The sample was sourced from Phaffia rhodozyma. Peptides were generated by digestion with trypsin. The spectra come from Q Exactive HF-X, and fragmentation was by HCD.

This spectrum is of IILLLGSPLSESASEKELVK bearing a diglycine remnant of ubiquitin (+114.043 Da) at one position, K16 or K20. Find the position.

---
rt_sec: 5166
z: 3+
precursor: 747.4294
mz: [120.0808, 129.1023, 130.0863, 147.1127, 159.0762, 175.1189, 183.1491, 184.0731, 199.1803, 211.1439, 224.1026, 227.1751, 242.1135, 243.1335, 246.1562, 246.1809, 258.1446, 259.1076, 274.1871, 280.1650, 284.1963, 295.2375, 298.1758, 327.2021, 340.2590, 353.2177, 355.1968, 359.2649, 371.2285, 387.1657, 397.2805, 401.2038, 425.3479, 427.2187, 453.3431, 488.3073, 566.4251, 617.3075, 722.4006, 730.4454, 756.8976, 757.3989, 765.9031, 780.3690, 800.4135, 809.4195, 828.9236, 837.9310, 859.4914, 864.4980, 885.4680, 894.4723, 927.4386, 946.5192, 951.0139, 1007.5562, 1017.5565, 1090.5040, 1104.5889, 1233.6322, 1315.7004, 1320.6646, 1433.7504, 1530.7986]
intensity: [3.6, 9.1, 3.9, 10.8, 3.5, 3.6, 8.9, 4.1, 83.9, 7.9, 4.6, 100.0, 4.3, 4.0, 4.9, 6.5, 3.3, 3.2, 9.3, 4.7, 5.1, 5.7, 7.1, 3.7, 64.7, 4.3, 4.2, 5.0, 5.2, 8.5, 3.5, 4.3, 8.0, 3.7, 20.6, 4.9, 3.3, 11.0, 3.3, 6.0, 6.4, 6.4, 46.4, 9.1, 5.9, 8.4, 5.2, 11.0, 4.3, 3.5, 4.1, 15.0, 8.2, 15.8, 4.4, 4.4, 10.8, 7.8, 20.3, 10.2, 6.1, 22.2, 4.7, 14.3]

The modification is assigned to K16: IILLLGSPLSESASEK(+114.04)ELVK. Compatible with y1 at 147.1127, y2 at 246.1809 and y3 at 359.2649: K16. Not compatible: K20.

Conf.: very high
Peak assignments:
129.1023  y1-18
130.0863  y1-17
147.1127  y1
159.0762  SA internal
183.1491  PL-28 internal
199.1803  a2
211.1439  PL internal
224.1026  GSP-18 internal
227.1751  b2
242.1135  GSP internal
243.1335  EL internal
246.1809  y2
258.1446  LGS internal
280.1650  SPL-18 internal
284.1963  LLG internal
298.1758  SPL internal
340.2590  b3
355.1968  LGSP internal
359.2649  y3
371.2285  LLGS internal
397.2805  LLLG internal
425.3479  a4
427.2187  PLSE internal
453.3431  b4
488.3073  y4
566.4251  b5
730.4454  y5
756.8976  y13-18(2+)
757.3989  y13-18(2+) M+1
765.9031  y13(2+)
800.4135  y14-18(2+)
809.4195  y14(2+)
828.9236  y15-18(2+)
837.9310  y15(2+)
859.4914  y6
885.4680  y16-18(2+)
894.4723  y16(2+)
946.5192  y7
951.0139  y17(2+)
1007.5562  y18(2+)
1017.5565  y8
1104.5889  y9
1233.6322  y10
1320.6646  y11
1433.7504  y12
1530.7986  y13